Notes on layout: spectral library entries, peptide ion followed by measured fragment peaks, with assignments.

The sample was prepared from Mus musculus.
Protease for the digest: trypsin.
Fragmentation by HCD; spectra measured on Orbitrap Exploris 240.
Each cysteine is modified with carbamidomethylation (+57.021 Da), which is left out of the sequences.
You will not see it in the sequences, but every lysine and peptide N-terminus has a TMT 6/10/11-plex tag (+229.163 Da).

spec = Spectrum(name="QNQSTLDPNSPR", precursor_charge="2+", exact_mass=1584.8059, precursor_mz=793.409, moz=np.array([112.087, 112.949, 115.087, 173.150, 175.119, 176.160, 212.103, 230.170, 255.145, 272.172, 299.135, 324.167, 330.234, 342.177, 358.229, 359.205, 444.278, 456.221, 472.272, 489.298, 510.268, 536.246, 540.288, 552.289, 553.273, 570.299, 572.335, 600.331, 687.362, 744.384, 770.398, 784.898, 788.409, 873.498, 883.485, 901.495, 944.537, 986.491, 998.502, 999.494, 1015.517, 1016.521, 1228.594, 1427.688, 1428.688, 1431.695]), intensity=np.array([15, 14, 10, 11, 23, 13, 14, 104, 76, 41, 36, 15, 44, 30, 80, 16, 16, 16, 39, 11, 11, 13, 28, 16, 74, 999, 19, 66, 38, 12, 11, 33, 43, 13, 11, 44, 13, 25, 10, 55, 14, 389, 34, 28, 71, 46]), ann=["imm(R-NH3)", "", "", "", "y(1)", "", "internal PN", "cleaved tag", "y(2)-NH3", "y(2)", "internal PNS", "", "a(1)", "y(3)-NH3", "b(1)", "y(3)", "a(2)", "y(4)-NH3", "b(2)", "", "", "", "", "y(5)-H2O", "y(5)-NH3", "y(5)", "a(3)", "b(3)", "b(4)", "", "b(5)-H2O", "p-NH3(2+)", "b(5)", "a(6)", "b(6)-H2O", "b(6)", "", "y(9)", "b(7)-H2O", "b(7)-NH3", "", "b(7)", "y(11)", "", "", ""])
Estimated confidence: 99%

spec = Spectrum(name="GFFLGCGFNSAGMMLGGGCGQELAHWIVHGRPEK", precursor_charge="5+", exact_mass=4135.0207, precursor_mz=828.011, moz=np.array([110.071, 120.081, 133.043, 177.102, 184.071, 202.082, 217.137, 218.059, 230.170, 320.110, 347.710, 376.220, 376.275, 408.250, 410.731, 434.260, 439.242, 476.780, 526.314, 581.328, 582.856, 602.371, 649.813, 658.818, 663.034, 675.896, 685.331, 694.412, 714.338, 716.044, 722.846, 735.051, 735.384, 744.425, 751.434, 754.058, 767.391, 767.725, 773.065, 779.943, 810.760, 815.493, 836.486, 854.440, 883.470, 901.007, 911.464, 952.552, 965.539, 968.486, 972.521, 993.547, 1051.621, 1087.559, 1102.072, 1115.555, 1130.584, 1159.095, 1164.704, 1215.637, 1229.596, 1350.784, 1444.688, 1445.688]), intensity=np.array([111, 999, 195, 137, 125, 148, 152, 93, 137, 107, 87, 86, 97, 157, 142, 142, 178, 245, 257, 660, 238, 291, 254, 356, 103, 499, 92, 675, 112, 95, 96, 96, 156, 597, 442, 221, 89, 139, 635, 530, 319, 137, 357, 152, 149, 298, 484, 152, 88, 775, 90, 285, 154, 132, 103, 358, 132, 451, 123, 140, 156, 128, 97, 114]), ann=["imm(H)", "imm(F)", "imm(C(cam))", "", "internal NS-H2O", "internal NS", "", "internal GC", "cleaved tag", "internal GMM", "", "", "y(1)", "y(5)(2+)", "", "b(2)", "", "y(6)(2+)", "y(7)(2+)", "b(3)", "y(8)(2+)", "y(3)", "", "", "", "y(9)(2+)", "", "b(4)", "", "y(16)(3+)", "", "y(17)(3+)", "y(17)(3+) iso1", "y(10)(2+)", "b(5)", "y(18)(3+)", "", "", "y(19)(3+)", "y(11)(2+)", "y(20)(3+)", "y(5)", "y(12)(2+)", "y(21)(3+)", "a(6)", "y(13)(2+)", "b(6)", "y(6)", "", "b(7)", "", "y(15)(2+)", "y(7)", "a(8)", "y(17)(2+)", "b(8)", "y(18)(2+)", "y(19)(2+)", "y(8)", "y(20)(2+)", "b(9)", "y(9)", "b(12)", "b(12) iso1"])
Estimated confidence: 99%

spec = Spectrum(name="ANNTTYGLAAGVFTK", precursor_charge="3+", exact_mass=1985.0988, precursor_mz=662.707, moz=np.array([110.071, 120.081, 132.081, 136.076, 159.091, 175.119, 181.097, 183.149, 186.087, 200.641, 211.144, 216.113, 230.170, 272.171, 283.144, 292.129, 323.171, 331.217, 348.187, 357.192, 376.275, 394.244, 409.230, 422.239, 438.724, 456.233, 467.234, 476.240, 477.323, 529.292, 540.787, 546.289, 596.359, 613.311, 624.391, 630.340, 642.332, 653.381, 659.372, 704.366, 706.344, 713.377, 723.459, 724.456, 731.387, 742.407, 752.450, 774.400, 780.480, 811.411, 851.518, 894.451, 899.518, 911.458, 922.554, 951.472, 968.479, 1062.583, 1064.559, 1081.564, 1135.592, 1225.617, 1340.644, 1411.681]), intensity=np.array([226, 999, 72, 956, 207, 185, 90, 310, 61, 70, 98, 75, 305, 370, 81, 79, 92, 187, 129, 161, 432, 93, 186, 81, 151, 71, 70, 212, 453, 92, 62, 185, 110, 108, 710, 135, 159, 634, 259, 108, 149, 228, 130, 222, 362, 89, 511, 191, 355, 140, 164, 134, 233, 98, 65, 938, 247, 61, 111, 70, 80, 160, 88, 140]), ann=["", "imm(F)", "", "imm(Y)", "", "", "", "", "", "", "", "", "cleaved tag", "", "", "", "", "", "", "", "y(1)", "", "", "", "", "", "", "", "y(2)", "b(3)", "", "", "", "b(4)-NH3", "y(3)", "b(4)", "", "", "", "", "", "b(5)-H2O", "y(4)", "", "b(5)", "", "", "", "y(5)", "", "y(6)", "b(6)", "", "", "y(7)", "b(7)", "", "", "b(8)", "", "b(9)", "", "", ""])
Estimated confidence: 99%